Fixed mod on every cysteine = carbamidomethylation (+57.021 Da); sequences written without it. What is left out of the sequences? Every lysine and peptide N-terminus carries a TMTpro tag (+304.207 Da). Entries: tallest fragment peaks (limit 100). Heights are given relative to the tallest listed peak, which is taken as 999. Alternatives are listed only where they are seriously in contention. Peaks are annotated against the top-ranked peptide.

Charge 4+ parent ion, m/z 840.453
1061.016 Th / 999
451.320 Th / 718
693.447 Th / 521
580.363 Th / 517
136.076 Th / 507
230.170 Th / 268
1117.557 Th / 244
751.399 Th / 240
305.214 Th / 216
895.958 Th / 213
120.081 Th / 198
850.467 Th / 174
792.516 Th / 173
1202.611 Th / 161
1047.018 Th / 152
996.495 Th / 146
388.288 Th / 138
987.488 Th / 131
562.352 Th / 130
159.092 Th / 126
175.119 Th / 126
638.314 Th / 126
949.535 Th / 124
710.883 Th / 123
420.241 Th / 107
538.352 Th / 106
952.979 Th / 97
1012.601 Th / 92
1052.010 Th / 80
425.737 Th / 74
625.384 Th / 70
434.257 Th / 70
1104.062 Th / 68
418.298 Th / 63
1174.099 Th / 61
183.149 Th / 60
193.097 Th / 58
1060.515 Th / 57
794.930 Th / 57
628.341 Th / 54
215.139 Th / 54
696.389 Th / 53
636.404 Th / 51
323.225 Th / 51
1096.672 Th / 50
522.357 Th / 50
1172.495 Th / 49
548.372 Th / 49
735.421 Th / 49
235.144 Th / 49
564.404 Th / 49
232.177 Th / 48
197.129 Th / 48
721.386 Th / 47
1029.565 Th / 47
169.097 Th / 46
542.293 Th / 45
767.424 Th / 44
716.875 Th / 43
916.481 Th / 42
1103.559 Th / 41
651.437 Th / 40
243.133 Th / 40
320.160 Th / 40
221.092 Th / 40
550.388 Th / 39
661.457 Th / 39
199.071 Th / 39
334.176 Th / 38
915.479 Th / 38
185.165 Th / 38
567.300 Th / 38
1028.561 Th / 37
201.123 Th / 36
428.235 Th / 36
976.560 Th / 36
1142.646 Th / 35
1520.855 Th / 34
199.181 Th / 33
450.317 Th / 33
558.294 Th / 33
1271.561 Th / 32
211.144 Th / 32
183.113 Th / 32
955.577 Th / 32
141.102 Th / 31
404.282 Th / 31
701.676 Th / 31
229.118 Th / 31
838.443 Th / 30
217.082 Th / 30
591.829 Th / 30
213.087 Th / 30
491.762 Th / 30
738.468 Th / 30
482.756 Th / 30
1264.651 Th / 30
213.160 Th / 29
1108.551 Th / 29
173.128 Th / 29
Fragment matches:
* 451.320 = y1
* 580.363 = y2
* 693.447 = y3
* 792.516 = y4
* 955.577 = y5
* 1012.601 = y6
* 420.241 = b1
* 638.314 = b3
* 751.399 = b4
* 850.467 = b5
* 949.535 = b6
* 1264.651 = b8
* 710.883 = b9^2
* 794.930 = b11^2
* 838.443 = b12^2
* 895.958 = b13^2
* 952.979 = b15^2
* 996.495 = b16^2
* 1061.016 = b17^2
* 1117.557 = b18^2
* 1174.099 = b19^2
* 1202.611 = b20^2
* 562.352 = y2-18
* 987.488 = b16-18^2
* 1052.010 = b17-18^2
* 1108.551 = b18-18^2
* 141.102 = internal PA-28
* 169.097 = internal PA
* 185.165 = internal IV-28
* 193.097 = internal GY-28
* 199.071 = internal SE-18
* 213.160 = internal IV
* 215.139 = internal EI-28
* 217.082 = internal SE
* 221.092 = internal GY
* 243.133 = internal EI
* 320.160 = internal GYV
* 334.176 = internal LGY
* 136.076 = Y immonium
* 159.092 = W immonium
* 305.214 = intact tag
Top hit: DSMIVVWERPASDGGSEILGYVLEK
Probability correct: 99%
Modified residues: only the fixed ones; Share of listed intensity explained: 67%; Neutral mass: 3357.783 Da; Order not shown by the fragments: S2-M3, W7-E8, P10-A11

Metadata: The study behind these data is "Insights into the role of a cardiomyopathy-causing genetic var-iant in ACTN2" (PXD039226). Origin (species): Mus musculus. Recorded for this sample: strain: C57BL/6J; material: embryonic heart ventricle; time: embryonic day 15.5; multiplexed genotypes: wild type and homozygous Actn2 p.Met228Thr (6 each). Digested with trypsin. Spectra were acquired on Q Exactive HF.